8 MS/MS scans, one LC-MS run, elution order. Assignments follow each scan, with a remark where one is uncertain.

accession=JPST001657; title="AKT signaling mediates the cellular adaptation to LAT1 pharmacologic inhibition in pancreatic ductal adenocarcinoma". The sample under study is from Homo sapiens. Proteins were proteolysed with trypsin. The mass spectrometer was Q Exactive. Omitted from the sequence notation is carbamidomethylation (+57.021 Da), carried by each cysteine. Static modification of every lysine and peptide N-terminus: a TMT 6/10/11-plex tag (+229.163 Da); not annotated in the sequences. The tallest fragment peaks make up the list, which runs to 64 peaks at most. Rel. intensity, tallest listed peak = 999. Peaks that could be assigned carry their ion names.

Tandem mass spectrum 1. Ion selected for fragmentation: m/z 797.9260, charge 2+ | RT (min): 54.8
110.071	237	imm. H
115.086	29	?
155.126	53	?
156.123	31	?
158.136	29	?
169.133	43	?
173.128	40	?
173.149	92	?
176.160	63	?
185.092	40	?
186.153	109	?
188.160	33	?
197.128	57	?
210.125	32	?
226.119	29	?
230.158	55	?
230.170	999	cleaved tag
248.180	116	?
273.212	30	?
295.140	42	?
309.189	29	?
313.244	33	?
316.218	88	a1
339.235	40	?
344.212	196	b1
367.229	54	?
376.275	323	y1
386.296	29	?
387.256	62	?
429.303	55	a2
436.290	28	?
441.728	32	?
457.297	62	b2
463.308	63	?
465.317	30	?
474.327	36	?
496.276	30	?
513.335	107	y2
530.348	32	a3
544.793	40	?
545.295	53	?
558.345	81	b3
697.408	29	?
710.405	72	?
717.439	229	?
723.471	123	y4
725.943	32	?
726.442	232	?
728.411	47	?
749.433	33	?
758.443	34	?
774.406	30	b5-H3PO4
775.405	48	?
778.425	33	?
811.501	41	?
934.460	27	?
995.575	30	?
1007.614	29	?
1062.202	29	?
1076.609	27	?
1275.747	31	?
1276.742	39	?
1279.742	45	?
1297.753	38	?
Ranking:
* NLTM[Oxidation]S[Phospho]PLHK, almost certain, 98%
Formula: C61[13C]8H118N15[15N]2O21PS
Organism: Homo sapiens
Residues the ladder does not order: M4-S5, P6-L7

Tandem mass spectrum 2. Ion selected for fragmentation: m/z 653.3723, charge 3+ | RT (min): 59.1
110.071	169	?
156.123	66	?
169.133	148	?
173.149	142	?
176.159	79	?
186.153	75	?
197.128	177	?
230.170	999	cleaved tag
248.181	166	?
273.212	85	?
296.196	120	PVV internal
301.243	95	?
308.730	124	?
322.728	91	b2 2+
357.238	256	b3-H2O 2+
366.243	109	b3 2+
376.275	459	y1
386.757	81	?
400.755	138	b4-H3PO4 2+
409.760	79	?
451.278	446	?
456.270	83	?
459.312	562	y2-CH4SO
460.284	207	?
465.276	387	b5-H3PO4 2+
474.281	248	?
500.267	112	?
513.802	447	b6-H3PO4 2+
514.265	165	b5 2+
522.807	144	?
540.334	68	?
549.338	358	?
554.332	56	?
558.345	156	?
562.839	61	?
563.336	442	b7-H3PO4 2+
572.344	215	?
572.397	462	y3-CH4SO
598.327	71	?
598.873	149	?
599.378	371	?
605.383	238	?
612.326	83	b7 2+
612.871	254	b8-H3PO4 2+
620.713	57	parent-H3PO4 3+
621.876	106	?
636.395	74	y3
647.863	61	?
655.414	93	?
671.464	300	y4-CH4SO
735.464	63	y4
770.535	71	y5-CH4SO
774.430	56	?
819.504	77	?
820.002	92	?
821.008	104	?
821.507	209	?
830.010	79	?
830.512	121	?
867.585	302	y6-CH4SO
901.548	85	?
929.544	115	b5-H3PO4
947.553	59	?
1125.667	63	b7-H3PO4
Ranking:
* GKSS[Phospho]EPVVIM[Oxidation]K, about even, 60%
* GKS[Phospho]SEPVVIM[Oxidation]K, less likely, 35%
Organism: Homo sapiens

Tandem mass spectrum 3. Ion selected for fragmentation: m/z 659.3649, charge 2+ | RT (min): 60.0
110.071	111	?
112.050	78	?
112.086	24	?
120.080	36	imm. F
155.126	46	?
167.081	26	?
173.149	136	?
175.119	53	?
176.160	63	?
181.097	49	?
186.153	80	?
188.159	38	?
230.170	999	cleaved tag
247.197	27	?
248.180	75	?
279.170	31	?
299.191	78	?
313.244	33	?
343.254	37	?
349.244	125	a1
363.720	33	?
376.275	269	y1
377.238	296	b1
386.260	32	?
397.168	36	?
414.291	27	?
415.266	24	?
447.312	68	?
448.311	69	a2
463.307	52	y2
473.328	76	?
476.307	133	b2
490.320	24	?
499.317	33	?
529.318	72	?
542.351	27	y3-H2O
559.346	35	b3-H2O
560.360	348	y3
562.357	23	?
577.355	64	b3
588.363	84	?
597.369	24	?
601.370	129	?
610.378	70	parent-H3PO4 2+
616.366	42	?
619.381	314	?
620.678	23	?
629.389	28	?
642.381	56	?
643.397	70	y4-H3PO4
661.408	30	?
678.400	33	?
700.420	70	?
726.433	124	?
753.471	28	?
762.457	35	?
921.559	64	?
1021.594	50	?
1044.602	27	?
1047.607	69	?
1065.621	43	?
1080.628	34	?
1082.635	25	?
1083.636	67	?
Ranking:
* FVTT[Phospho]PSK, highly likely, 95%
Formula: C52[13C]8H99N10[15N]2O18P
Organism: Homo sapiens
Residues the ladder does not order: none

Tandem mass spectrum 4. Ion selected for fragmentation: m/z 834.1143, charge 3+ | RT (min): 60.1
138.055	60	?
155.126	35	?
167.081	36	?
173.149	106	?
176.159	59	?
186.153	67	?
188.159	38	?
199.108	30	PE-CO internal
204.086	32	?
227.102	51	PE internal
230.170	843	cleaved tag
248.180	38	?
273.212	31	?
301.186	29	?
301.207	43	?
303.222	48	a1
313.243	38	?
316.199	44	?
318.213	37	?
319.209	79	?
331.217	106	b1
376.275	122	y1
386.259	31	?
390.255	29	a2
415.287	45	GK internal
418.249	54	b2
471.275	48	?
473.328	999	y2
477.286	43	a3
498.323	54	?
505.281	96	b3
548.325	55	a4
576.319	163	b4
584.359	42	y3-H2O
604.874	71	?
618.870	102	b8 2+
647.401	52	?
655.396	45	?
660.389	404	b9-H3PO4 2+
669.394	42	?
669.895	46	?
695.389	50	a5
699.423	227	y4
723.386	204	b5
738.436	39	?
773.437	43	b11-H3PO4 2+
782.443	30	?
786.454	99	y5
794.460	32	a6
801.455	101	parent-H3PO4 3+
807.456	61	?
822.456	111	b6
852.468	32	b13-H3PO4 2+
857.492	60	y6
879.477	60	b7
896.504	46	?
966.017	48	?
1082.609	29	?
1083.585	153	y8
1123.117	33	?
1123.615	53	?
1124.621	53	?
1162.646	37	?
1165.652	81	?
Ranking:
* TSSAFVGKT[Phospho]PEASPEPK, almost certain, 99%
Formula: C100[13C]12H182N22[15N]3O36P
Organism: Homo sapiens
Residues the ladder does not order: P10-E11, P14-E15

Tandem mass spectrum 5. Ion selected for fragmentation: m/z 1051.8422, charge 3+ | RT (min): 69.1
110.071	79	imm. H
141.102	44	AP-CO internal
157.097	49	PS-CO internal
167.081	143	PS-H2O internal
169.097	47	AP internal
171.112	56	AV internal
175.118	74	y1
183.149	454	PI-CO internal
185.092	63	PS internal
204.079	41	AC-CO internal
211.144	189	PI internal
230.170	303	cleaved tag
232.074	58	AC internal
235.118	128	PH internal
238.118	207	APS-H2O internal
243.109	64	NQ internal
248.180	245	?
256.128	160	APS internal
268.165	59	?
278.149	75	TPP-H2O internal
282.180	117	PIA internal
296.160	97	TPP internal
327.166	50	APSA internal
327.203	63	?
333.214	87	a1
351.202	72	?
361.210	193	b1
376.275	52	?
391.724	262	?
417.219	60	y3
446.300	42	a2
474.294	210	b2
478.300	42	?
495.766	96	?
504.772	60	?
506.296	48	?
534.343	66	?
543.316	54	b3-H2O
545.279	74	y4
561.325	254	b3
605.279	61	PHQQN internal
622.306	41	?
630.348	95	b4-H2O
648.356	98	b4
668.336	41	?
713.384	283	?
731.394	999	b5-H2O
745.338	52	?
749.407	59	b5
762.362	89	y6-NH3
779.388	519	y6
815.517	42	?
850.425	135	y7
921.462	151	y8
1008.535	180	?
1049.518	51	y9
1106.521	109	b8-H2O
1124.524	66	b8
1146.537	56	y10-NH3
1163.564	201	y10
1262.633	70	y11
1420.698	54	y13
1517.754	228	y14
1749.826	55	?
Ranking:
* MLSSTPPT[Phospho]PIACAPSAVNQAAPHQQNR, about even, 60%
* MLSST[Phospho]PPTPIACAPSAVNQAAPHQQNR, less likely, 35%
Organism: Homo sapiens

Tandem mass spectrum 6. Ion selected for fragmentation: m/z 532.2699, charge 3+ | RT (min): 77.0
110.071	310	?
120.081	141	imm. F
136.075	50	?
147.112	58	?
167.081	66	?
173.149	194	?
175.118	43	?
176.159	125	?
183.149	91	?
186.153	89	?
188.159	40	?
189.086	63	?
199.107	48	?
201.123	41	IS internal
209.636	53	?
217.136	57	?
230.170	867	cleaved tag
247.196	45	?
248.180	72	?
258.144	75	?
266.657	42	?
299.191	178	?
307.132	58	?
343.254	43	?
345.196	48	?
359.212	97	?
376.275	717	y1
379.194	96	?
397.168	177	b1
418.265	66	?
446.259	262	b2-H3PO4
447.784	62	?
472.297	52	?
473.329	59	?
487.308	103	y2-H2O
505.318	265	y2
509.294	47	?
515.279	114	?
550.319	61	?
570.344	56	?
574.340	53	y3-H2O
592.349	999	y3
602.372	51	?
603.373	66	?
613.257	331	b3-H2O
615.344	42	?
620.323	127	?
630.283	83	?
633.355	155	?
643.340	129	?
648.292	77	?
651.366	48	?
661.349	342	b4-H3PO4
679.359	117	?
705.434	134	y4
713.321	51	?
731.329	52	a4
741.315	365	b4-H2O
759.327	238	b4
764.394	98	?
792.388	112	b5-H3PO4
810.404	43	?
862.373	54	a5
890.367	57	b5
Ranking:
* S[Phospho]FSQMISEK, almost certain, 99%
Formula: C61[13C]8H114N13[15N]2O23PS
Organism: Homo sapiens
Residues the ladder does not order: F2-Q4

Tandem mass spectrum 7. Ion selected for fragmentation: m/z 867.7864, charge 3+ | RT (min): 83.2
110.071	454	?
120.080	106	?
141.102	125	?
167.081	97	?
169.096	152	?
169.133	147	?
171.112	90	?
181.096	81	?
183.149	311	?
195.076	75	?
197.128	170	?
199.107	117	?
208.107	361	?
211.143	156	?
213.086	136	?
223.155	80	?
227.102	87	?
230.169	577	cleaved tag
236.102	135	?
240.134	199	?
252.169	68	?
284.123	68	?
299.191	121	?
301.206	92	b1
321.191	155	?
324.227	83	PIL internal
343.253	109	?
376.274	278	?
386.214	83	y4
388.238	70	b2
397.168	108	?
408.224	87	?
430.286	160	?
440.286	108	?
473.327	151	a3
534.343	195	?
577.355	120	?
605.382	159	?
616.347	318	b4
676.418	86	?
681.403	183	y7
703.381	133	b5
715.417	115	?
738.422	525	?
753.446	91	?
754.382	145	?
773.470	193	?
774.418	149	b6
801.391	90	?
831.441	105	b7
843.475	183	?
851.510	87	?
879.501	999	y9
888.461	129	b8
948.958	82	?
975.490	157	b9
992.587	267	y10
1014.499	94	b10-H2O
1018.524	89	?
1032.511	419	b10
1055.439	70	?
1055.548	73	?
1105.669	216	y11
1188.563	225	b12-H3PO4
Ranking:
* ASLDSAGGSGSS[Phospho]PILLPTPVVGGPR, highly likely, 90%
* ASLDSAGGSGS[Phospho]SPILLPTPVVGGPR, less likely, 10%
Formula: C107[13C]4H187N29[15N]O39P
Organism: Homo sapiens
Residues the ladder does not order: L3-D4, S11-I14, P17-T18, P19-V21, G22-R25

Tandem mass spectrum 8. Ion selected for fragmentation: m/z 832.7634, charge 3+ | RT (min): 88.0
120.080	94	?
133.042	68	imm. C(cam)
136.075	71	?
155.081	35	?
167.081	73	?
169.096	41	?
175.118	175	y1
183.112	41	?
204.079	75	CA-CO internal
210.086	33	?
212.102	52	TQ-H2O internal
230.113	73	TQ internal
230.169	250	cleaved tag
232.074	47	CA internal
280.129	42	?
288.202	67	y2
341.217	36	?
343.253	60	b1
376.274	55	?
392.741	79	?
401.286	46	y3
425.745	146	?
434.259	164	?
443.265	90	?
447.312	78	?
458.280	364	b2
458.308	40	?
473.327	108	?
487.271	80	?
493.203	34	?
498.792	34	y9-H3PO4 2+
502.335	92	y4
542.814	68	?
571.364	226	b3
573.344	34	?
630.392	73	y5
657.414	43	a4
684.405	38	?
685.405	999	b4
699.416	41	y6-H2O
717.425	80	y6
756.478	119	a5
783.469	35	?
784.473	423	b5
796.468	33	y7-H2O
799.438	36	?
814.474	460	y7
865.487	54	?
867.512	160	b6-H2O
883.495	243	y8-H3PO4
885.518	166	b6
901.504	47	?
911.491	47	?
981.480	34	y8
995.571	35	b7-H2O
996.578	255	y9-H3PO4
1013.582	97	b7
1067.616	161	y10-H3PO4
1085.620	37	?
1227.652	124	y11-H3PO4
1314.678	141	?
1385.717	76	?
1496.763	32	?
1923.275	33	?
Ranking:
* LDLNVTQASCAIS[Phospho]PSQTLIR, almost certain, 99%
Formula: C100[13C]4H180N28[15N]O37PS
Organism: Homo sapiens
Residues the ladder does not order: A8-I12